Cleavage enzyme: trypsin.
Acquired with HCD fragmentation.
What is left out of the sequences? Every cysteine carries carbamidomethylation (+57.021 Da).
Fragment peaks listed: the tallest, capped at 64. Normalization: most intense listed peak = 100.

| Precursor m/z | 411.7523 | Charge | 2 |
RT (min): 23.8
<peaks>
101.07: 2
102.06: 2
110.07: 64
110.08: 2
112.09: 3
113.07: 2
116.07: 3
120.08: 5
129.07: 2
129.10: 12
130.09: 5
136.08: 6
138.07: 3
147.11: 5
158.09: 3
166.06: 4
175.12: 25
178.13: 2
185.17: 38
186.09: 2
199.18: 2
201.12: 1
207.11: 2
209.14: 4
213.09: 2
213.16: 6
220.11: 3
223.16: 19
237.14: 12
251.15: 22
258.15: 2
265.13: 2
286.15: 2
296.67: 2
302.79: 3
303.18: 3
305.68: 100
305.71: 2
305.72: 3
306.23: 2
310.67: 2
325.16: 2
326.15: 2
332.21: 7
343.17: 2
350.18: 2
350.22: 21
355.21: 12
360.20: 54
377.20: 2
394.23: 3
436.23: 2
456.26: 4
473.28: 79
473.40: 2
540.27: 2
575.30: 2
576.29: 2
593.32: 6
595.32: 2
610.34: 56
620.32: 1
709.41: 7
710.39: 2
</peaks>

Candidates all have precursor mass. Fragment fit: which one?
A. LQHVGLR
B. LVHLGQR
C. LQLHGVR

LVHLGQR (B).

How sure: confident, 99%
Ions assigned:
101.07: Imm-Q
110.07: Imm-H
112.09: Imm-R-NH3
158.09: y1-NH3
175.12: y1
185.17: a2
186.09: int. GQ
209.14: int. VH-CO
213.16: b2
223.16: int. HL-CO
237.14: int. VH
251.15: int. HL
286.15: y2-NH3
303.18: y2
305.68: y5 2+
332.21: b3-H2O
343.17: y3-NH3
350.22: b3
355.21: y6 2+
360.20: y3
436.23: int. HLGQ
456.26: y4-NH3
473.28: y4
593.32: y5-NH3
610.34: y5
709.41: y6